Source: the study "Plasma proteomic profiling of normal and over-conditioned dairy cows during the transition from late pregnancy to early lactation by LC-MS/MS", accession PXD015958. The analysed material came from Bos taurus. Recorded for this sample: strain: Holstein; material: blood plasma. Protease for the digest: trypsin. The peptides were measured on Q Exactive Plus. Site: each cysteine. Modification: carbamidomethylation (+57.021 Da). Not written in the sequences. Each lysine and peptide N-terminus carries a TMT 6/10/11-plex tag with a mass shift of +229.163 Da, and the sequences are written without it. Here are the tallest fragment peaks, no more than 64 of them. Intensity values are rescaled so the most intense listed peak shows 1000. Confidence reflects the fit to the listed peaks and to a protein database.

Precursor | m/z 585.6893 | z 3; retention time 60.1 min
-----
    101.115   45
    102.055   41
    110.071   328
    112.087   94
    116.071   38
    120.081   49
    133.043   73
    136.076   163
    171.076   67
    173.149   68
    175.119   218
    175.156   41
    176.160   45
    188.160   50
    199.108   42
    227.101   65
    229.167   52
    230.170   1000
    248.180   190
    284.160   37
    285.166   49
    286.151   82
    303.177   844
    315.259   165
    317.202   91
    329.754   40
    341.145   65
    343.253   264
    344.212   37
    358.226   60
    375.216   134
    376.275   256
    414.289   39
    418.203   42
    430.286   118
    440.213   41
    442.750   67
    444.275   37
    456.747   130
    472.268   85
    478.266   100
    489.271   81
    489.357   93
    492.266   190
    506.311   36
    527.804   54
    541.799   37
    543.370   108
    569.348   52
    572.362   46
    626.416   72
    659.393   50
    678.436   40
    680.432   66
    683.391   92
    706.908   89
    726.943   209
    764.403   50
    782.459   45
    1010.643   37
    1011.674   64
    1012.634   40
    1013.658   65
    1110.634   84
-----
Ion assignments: 175.119 [y1 +R], 303.177 [y2 +Q], 418.203 [y3 +D], 706.908 [y10^2+], 343.253 [b1 +L], 569.348 [b3 +PE], 683.391 [b4 +N], 782.459 [b5 +V], 726.943 [b9^2+], 285.166 [y2-18], 286.151 [y2-17], 315.259 [a1], 341.145 [PEN internal], 440.213 [PENV internal], 572.362 [VKD internal], 102.055 [E immonium], 112.087 [R-17 immonium], 230.170 [cleaved tag]
Interpretation: LPENVVVKDQR [secure]
Chemical formula: C72[13C]8H137N19[15N]2O22; Theoretical neutral mass: 1754.0456 Da; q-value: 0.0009; Stretches of unproven order: P2-E3, V6-K8